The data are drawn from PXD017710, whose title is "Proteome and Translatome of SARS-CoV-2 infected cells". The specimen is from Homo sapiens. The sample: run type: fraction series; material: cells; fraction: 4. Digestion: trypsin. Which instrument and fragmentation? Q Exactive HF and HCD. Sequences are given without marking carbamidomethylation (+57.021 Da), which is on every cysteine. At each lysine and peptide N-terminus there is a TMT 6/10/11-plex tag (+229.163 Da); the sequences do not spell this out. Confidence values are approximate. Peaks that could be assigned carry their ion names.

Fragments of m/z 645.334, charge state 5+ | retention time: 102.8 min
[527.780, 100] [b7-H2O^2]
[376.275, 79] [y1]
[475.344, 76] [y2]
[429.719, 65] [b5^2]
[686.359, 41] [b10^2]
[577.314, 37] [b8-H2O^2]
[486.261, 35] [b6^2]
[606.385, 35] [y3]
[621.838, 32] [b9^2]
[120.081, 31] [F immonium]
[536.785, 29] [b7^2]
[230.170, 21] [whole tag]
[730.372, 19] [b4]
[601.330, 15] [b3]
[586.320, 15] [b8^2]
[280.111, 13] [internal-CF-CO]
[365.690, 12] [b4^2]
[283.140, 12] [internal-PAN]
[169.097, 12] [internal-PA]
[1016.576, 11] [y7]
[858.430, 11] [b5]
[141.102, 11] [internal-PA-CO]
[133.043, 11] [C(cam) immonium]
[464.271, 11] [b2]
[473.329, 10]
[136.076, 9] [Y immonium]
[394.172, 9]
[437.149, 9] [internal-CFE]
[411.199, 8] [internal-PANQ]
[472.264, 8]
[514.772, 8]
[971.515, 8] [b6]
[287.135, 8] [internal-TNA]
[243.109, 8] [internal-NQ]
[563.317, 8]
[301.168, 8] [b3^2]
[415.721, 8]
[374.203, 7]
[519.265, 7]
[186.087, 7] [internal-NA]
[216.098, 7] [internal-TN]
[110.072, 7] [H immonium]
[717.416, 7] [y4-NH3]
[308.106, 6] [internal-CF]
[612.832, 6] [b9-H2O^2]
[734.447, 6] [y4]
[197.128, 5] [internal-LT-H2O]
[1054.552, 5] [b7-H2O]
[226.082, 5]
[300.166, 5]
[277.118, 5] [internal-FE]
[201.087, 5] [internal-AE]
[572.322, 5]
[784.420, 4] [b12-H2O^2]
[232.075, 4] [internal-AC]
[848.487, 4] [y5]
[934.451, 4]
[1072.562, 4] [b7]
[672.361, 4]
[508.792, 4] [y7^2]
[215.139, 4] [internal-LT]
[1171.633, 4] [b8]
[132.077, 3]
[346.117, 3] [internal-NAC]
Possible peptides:
- AYHEQLTVAEITNACFEPANQMVK, very high, 99%
Elemental formula: C136[13C]8H226N34[15N]2O43S2
Calculated monoisotopic mass: 3221.6255 Da